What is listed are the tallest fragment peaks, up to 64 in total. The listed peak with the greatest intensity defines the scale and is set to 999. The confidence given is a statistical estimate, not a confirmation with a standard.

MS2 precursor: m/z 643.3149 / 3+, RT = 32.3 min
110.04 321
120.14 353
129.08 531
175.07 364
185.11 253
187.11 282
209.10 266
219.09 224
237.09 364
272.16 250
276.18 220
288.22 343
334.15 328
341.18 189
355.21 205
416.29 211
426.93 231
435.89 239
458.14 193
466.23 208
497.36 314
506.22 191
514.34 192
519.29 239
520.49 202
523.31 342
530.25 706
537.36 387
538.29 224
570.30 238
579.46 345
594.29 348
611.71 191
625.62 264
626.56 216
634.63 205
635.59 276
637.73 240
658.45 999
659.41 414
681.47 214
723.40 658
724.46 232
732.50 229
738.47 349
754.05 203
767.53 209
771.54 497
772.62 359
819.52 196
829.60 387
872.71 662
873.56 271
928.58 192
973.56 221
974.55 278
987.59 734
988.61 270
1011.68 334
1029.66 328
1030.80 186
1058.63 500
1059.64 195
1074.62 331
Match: HVQTAGEM(+15.99)ADTLQNQLR 99%
PTMs: oxidation on M8 | Monoisotopic mass: 1926.9218 Da | Mass error: +0.6 ppm | Bond coverage: 13 of 16 | From protein: Emp24/gp25L/p24 family protein (TGME49_310750, A0A125YIQ0) | Position in protein: 526-542 | Precursor neutral mass: 1926.923 Da | Stretches of unproven order: H1-V2, Q3-T4, Q13-N14
Peak labels: y1 +R 175.07, y2 +L 288.22, y3 +Q 416.29, y5 +QN 658.45, y6 +L 771.54, y7 +T 872.71, y8 +D 987.59, y9 +A 1058.63, b2 +HV 237.09, b4 +QT 466.23, b5 +A 537.36, b6 +G 594.29, b7 +E 723.40, b8(2+) +M(+15.99) 435.89, b11(2+) +ADT 579.46, b2-18 219.09, b5-18 519.29, b8-18(2+) 426.93, b11-18(2+) 570.30, y4 or y9(2+) 530.25, parent-18(3+) 637.73, immonium H 110.04, y5 iso1 659.41, b7 iso1 724.46, y7 iso1 873.56, y8 iso1 988.61, y9 iso1 1059.64

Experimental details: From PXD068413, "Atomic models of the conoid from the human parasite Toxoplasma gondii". The sample analysed here came from Toxoplasma gondii. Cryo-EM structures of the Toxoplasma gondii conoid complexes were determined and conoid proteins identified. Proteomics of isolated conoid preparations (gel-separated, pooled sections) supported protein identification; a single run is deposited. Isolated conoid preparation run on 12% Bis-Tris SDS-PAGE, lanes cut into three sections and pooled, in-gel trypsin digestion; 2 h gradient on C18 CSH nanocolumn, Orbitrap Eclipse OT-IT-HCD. The peptides result from digestion with trypsin. Instrument | Orbitrap Eclipse. Fragment tolerance: 0.5 m/z.